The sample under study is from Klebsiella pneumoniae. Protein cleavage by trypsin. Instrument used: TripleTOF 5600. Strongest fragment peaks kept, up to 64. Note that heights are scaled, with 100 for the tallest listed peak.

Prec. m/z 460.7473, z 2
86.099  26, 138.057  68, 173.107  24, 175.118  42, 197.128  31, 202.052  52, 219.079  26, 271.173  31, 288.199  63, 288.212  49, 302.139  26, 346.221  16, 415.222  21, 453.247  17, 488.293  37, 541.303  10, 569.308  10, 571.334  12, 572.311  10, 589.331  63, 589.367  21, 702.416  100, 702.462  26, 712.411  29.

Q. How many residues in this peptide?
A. 8 amino acid residues.

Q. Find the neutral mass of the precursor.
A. It comes to 919.480 Da, via (m/z − 1.00728) × 2.

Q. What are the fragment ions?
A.
175.118 y1 +R
288.199 y2 +I
589.331 y5 +TAE
702.416 y6 +I
219.079 b2 +AM(+15.99)
271.173 y2-NH3
572.311 y5-NH3
86.099 immonium L/I

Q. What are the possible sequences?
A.
- AM(+15.99)ITAEIR, 99%

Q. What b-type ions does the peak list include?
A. b2.